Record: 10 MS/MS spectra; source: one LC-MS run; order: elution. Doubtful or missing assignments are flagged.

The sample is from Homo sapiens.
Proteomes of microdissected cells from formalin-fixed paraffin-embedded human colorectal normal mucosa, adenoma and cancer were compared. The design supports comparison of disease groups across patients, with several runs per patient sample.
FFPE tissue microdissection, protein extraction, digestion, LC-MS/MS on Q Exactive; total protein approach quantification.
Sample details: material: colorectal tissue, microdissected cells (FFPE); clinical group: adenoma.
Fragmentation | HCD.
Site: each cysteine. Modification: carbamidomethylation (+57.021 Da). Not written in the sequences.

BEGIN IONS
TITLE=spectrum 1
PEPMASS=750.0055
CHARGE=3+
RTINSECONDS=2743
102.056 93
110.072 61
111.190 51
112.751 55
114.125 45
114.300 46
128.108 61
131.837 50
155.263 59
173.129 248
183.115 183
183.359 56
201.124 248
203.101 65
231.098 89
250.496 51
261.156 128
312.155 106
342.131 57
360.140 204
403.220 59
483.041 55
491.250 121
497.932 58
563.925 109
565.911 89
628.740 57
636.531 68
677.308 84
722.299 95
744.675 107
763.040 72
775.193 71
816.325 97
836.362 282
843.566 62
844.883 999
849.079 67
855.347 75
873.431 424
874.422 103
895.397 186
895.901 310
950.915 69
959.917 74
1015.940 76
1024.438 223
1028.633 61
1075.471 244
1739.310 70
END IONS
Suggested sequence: VTEETPEGEEHHPVADTENK 0.90
Marked peaks:
102.056 Imm-E
110.072 Imm-H
173.129 a2
183.115 b2-H2O
201.124 b2
203.101 internal TE-CO
231.098 internal TE
261.156 y2
312.155 b3-H2O
342.131 internal TEE-H2O
360.140 internal TEE
491.250 y4
677.308 y6
836.362 y15-NH3(2+)
844.883 y15(2+)
873.431 y8
895.397 y16(2+)
895.901 y16(2+)+i
950.915 y17-H2O(2+)
959.917 y17(2+)
1015.940 y18-NH3(2+)
1024.438 y18(2+)

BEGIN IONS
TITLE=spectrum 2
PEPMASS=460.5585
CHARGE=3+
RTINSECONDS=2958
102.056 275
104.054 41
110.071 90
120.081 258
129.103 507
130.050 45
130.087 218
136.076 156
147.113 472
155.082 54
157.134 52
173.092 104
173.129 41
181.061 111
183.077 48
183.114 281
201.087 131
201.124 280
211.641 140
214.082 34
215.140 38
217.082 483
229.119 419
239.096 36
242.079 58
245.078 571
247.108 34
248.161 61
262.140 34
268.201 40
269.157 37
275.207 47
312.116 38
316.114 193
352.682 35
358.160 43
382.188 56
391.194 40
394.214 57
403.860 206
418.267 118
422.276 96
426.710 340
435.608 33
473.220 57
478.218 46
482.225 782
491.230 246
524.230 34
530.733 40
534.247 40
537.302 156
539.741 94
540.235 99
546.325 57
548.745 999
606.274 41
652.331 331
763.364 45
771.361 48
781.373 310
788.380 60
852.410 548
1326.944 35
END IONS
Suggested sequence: (ac)-KLDEAEDDFKK 0.55; or K(ac)LDEAEDDFKK 0.35
The doubt is over which residue is modified.
Marked peaks (best match):
102.056 Imm-E
120.081 Imm-F
129.103 y1-H2O
130.087 y1-NH3
147.113 y1
173.092 internal EA-CO
183.077 internal EA-H2O
201.087 internal EA
201.124 internal LD-CO
211.641 y3(2+)
217.082 internal DE-CO
229.119 internal LD
245.078 internal DE
269.157 y4(2+)
275.207 y2
316.114 internal DEA
358.160 internal LDE
382.188 y6-H2O(2+)
391.194 y6(2+)
403.860 y10(3+)
422.276 y3
426.710 y7(2+)
482.225 y8-H2O(2+)
491.230 y8(2+)
537.302 y4
539.741 y9-H2O(2+)
540.235 y9-NH3(2+)
548.745 y9(2+)
652.331 y5
763.364 y6-H2O
781.373 y6
852.410 y7

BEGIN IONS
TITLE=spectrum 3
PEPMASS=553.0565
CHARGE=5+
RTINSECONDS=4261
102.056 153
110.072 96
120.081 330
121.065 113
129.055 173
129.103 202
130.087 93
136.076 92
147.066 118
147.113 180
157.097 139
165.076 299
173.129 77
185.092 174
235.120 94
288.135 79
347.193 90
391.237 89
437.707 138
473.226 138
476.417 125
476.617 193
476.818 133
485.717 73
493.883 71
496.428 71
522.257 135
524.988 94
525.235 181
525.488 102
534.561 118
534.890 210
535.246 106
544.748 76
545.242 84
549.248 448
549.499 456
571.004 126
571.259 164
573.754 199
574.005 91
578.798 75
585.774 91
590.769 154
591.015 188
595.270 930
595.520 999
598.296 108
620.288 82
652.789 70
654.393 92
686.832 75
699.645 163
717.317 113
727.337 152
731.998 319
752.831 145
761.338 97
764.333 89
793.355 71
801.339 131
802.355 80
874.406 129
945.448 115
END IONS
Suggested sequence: (ac)-NKVPSPHETKPDEDAEAFENHAEK 0.90
Marked peaks:
102.056 Imm-E
110.072 Imm-H
120.081 Imm-F
129.103 y1-H2O
130.087 y1-NH3
147.113 y1
347.193 y3
437.707 y7(2+)
473.226 y8(2+)
476.417 y21(5+)
476.617 y21(5+)+i
476.818 y21(5+)+2i
534.561 y14(3+)
598.296 y5
699.645 y18(3+)
727.337 y6
731.998 y19(3+)
793.355 y21(3+)
801.339 y14(2+)
874.406 y7
945.448 y8

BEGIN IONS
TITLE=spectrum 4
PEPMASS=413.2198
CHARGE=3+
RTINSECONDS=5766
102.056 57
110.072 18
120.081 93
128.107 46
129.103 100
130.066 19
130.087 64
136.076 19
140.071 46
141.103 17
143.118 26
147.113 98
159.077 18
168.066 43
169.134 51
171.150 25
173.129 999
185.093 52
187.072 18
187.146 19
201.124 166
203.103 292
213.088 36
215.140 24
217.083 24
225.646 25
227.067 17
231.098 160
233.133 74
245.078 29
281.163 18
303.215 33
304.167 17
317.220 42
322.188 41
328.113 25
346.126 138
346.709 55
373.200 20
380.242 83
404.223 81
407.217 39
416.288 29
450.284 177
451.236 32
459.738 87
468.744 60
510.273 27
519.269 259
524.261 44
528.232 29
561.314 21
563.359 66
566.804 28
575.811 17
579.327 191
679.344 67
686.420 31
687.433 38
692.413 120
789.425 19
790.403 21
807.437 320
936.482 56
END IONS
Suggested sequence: SLTEDLEFRK 0.99
Marked peaks:
102.056 Imm-E
120.081 Imm-F
129.103 y1-H2O
130.087 y1-NH3
147.113 y1
173.129 a2
187.146 internal LT-CO
201.124 b2
203.103 internal TE-CO
213.088 internal TE-H2O
215.140 internal LT
217.083 internal ED-CO
225.646 y3(2+)
227.067 internal ED-H2O
231.098 internal TE
245.078 internal ED
281.163 y4-H2O(2+)
303.215 y2
328.113 internal TED-H2O
346.126 internal TED
346.709 y5(2+)
404.223 y6(2+)
407.217 parent-H2O(3+)
450.284 y3
459.738 y7-H2O(2+)
468.744 y7(2+)
519.269 y8(2+)
528.232 b5-H2O
561.314 y4-H2O
566.804 y9-H2O(2+)
575.811 y9(2+)
579.327 y4
692.413 y5
789.425 y6-H2O
807.437 y6
936.482 y7

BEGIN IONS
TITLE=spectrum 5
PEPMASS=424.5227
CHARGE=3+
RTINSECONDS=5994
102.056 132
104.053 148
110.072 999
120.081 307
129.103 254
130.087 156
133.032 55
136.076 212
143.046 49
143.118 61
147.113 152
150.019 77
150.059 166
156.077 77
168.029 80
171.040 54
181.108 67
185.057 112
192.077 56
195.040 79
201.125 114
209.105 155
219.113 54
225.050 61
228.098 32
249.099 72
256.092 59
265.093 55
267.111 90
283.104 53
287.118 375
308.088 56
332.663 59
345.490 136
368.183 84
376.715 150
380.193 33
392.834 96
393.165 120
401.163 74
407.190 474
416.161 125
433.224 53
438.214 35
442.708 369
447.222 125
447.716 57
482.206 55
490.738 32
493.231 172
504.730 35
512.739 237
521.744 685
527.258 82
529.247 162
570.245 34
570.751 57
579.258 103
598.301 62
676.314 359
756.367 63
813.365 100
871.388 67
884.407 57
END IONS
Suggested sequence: NN(deam)GTAHFLEHM 0.98
Marked peaks:
102.056 Imm-E
104.053 Imm-M
110.072 Imm-H
120.081 Imm-F
150.059 y1
181.108 internal AH-CO
209.105 internal AH
249.099 internal EH-H2O
267.111 internal EH
287.118 y2
380.193 internal LEH
407.190 y6(2+)
416.161 y3
442.708 y7(2+)
512.739 y9-H2O(2+)
521.744 y9(2+)
529.247 y4
579.258 y10(2+)
676.314 y5
884.407 y7

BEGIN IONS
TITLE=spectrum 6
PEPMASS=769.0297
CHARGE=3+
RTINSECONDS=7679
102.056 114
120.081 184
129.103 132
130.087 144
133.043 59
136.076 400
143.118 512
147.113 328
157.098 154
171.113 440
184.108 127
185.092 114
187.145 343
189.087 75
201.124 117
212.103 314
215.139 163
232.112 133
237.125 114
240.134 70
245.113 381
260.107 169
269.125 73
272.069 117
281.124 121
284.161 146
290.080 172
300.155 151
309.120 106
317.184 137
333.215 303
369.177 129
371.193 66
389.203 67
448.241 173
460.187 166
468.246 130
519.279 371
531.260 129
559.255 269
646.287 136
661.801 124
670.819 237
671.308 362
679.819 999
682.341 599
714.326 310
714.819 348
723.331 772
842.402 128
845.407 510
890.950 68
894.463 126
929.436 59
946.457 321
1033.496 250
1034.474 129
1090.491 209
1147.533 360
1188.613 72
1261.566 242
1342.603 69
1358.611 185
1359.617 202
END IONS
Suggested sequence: (ac)-EWVSLISWDGGSTYYADSVK 0.99
Marked peaks:
102.056 Imm-E
129.103 y1-H2O
130.087 y1-NH3
136.076 Imm-Y
147.113 y1
333.215 y3
448.241 y4
519.279 y5
682.341 y6
845.407 y7
929.436 y8-NH3
946.457 y8
1033.496 y9
1147.533 y11
1359.617 b12

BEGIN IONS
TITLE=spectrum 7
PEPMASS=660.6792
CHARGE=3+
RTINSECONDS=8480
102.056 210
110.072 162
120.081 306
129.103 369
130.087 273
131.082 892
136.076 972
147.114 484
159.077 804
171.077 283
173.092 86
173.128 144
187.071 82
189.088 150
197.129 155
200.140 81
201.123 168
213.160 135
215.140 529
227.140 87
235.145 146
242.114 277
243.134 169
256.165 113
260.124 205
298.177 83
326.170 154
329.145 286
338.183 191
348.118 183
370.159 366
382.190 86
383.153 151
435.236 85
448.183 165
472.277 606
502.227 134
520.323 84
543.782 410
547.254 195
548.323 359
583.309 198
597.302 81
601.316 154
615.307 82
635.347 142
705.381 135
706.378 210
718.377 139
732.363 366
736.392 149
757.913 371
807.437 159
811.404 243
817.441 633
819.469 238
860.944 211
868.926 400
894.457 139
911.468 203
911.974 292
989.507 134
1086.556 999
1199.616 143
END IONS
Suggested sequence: SATSPISHLPGSLMEPVEK 0.99
Marked peaks:
102.056 Imm-E
110.072 Imm-H
129.103 y1-H2O
130.087 y1-NH3
131.082 a2
147.114 y1
159.077 b2
171.077 internal TS-H2O
173.092 internal AT
173.128 internal IS-CO
189.088 internal TS
197.129 internal PV
201.123 internal IS
242.114 b3-H2O
260.124 b3
298.177 internal SPI
326.170 internal EPV
329.145 b4-H2O
338.183 internal ISH
382.190 b8-H2O(2+)
435.236 internal PISH
472.277 y4
543.782 y10(2+)
548.323 internal PISHL
583.309 y5-H2O
601.316 y5
732.363 y6
817.441 y15(2+)
860.944 y16(2+)
894.457 b9
911.468 y17(2+)
911.974 y17(2+)+i
989.507 y9
1086.556 y10
1199.616 y11

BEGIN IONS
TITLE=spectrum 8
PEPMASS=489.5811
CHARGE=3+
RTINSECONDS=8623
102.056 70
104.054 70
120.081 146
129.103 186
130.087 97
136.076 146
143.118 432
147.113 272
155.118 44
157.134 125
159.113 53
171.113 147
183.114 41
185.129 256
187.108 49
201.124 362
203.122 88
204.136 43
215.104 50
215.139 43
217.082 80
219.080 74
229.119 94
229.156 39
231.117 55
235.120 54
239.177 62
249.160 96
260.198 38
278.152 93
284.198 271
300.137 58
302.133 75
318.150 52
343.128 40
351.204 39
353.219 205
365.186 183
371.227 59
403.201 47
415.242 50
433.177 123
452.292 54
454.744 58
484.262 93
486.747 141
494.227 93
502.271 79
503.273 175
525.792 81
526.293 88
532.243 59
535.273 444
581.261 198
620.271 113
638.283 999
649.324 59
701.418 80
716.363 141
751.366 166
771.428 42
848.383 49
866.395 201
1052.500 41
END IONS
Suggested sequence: LAVMSVDLGSESMK 0.99
Marked peaks:
102.056 Imm-E
104.054 Imm-M
129.103 y1-H2O
130.087 y1-NH3
143.118 internal AV-CO
147.113 y1
157.134 a2
159.113 internal SV-CO
171.113 internal AV
185.129 b2
187.108 internal SV
201.124 internal DL-CO
203.122 internal VM-CO
215.104 internal VD
217.082 internal SE
219.080 internal MS
229.119 internal DL
231.117 internal VM
278.152 y2
284.198 b3
300.137 internal VMS-H2O
302.133 internal SVD
318.150 internal VMS
365.186 y3
415.242 b4
433.177 internal MSVD
484.262 b5-H2O
494.227 y4
502.271 b5
581.261 y5
620.271 y6-H2O
638.283 y6
716.363 b7
751.366 y7
848.383 y8-H2O
866.395 y8
1052.500 y10

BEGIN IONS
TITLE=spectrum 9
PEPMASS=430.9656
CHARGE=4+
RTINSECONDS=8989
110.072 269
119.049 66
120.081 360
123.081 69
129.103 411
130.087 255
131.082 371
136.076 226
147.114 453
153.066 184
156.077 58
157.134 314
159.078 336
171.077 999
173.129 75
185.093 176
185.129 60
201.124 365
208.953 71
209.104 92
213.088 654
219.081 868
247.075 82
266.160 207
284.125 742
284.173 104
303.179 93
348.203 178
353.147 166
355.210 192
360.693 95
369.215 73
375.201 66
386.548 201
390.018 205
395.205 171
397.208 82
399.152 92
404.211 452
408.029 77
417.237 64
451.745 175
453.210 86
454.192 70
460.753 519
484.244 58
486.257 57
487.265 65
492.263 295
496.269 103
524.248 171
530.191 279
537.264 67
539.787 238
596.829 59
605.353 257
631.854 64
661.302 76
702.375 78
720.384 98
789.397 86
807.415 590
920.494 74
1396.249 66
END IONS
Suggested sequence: DMPN(deam)ALSALSDLHAHK 0.99
Marked peaks:
110.072 Imm-H
129.103 y1-H2O
130.087 y1-NH3
131.082 internal SA-CO
147.114 y1
157.134 internal AL-CO
159.078 internal SA
173.129 internal LS-CO
185.093 internal PN(deam)-CO
185.129 internal AL
201.124 internal LS
209.104 internal HA
213.088 internal PN(deam)
219.081 a2
247.075 b2
266.160 y2-H2O
284.125 internal PN(deam)A
284.173 y2
303.179 y5(2+)
355.210 y3
360.693 y6(2+)
395.205 y7-H2O(2+)
397.208 internal PN(deam)AL
404.211 y7(2+)
451.745 y8-H2O(2+)
453.210 internal SDLH
460.753 y8(2+)
484.244 internal PN(deam)ALS
487.265 y9-H2O(2+)
492.263 y4
496.269 y9(2+)
530.191 b5
539.787 y10(2+)
605.353 y5
631.854 y12(2+)
702.375 y6-H2O
720.384 y6
789.397 y7-H2O
807.415 y7
920.494 y8

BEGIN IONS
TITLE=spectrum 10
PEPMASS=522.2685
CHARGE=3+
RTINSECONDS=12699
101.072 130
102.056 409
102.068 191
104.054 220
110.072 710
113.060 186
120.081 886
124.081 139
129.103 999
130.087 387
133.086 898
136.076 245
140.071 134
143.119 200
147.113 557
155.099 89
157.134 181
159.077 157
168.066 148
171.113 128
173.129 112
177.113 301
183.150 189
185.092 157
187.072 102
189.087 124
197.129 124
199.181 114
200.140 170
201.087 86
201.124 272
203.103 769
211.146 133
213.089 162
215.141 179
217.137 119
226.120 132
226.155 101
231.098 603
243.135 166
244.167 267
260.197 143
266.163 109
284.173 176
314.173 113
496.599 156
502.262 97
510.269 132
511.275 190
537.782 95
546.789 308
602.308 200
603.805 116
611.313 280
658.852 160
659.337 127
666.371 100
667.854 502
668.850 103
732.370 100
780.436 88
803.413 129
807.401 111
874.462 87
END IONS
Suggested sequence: TELEAFAHRPEHK 0.99
Marked peaks:
102.056 Imm-E
110.072 Imm-H
120.081 Imm-F
129.103 y1-H2O
130.087 y1-NH3
147.113 y1
201.087 internal EA
203.103 a2
213.089 b2-H2O
215.141 internal EL-CO
231.098 b2
243.135 internal EL
266.163 y2-H2O
284.173 y2
314.173 internal LEA
502.262 y8-H2O(2+)
510.269 y4
511.275 y8(2+)
537.782 y9-H2O(2+)
546.789 y9(2+)
602.308 y10-H2O(2+)
611.313 y10(2+)
658.852 y11-H2O(2+)
659.337 y11-NH3(2+)
666.371 y5
667.854 y11(2+)
732.370 y12(2+)
874.462 y7